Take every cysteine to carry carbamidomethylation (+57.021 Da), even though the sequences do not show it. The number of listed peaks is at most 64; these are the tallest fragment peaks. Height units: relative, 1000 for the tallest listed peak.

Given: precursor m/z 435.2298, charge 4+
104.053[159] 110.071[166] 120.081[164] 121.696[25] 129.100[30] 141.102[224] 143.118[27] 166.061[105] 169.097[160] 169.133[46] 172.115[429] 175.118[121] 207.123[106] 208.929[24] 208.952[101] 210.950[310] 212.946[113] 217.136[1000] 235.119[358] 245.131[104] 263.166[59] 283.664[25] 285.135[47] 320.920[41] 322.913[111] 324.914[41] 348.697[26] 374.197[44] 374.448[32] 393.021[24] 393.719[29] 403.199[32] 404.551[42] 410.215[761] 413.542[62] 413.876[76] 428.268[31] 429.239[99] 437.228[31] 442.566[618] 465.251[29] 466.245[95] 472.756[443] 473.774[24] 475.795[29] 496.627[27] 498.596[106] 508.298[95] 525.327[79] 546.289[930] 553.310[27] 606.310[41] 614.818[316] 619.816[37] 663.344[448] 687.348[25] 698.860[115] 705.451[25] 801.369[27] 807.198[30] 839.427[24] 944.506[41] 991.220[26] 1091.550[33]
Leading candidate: MLPAPHFSAFNPPRR
Probability correct: 99%
Modified residues: none
Formula: C80H120N24O18S
Precursor error: -1.8 ppm
Explained intensity: 77%
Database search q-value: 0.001
Measured neutral mass: 1736.890 Da
Fragment ions:
104.053[159] [M immonium] 110.071[166] [H immonium] 120.081[164] [F immonium] 121.696[25] [none] 129.100[30] [none] 141.102[224] [int. PA-CO] 143.118[27] [none] 166.061[105] [none] 169.097[160] [int. PA] 169.133[46] [none] 172.115[429] [none] 175.118[121] [y_1] 207.123[106] [int. PH-CO] 208.929[24] [none] 208.952[101] [none] 210.950[310] [none] 212.946[113] [none] 217.136[1000] [a_2] 235.119[358] [int. PH] 245.131[104] [b_2] 263.166[59] [y_4++] 283.664[25] [none] 285.135[47] [int. HF] 320.920[41] [none] 322.913[111] [none] 324.914[41] [none] 348.697[26] [none] 374.197[44] [y_13++++] 374.448[32] [y_13++++ iso1] 393.021[24] [none] 393.719[29] [y_6++] 403.199[32] [none] 404.551[42] [none] 410.215[761] [y_10+++] 413.542[62] [none] 413.876[76] [none] 428.268[31] [y_3] 429.239[99] [y_7++] 437.228[31] [none] 442.566[618] [y_11+++] 465.251[29] [none] 466.245[95] [y_12+++] 472.756[443] [y_8++] 473.774[24] [none] 475.795[29] [none] 496.627[27] [none] 498.596[106] [y_13+++] 508.298[95] [y_4-NH3] 525.327[79] [y_4] 546.289[930] [y_9++] 553.310[27] [none] 606.310[41] [y_10-NH3++] 614.818[316] [y_10++] 619.816[37] [none] 663.344[448] [y_11++] 687.348[25] [none] 698.860[115] [y_12++] 705.451[25] [none] 801.369[27] [none] 807.198[30] [none] 839.427[24] [none] 944.506[41] [y_8] 991.220[26] [none] 1091.550[33] [none]

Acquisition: The digesting enzyme was trypsin. Acquired on LTQ Orbitrap Velos.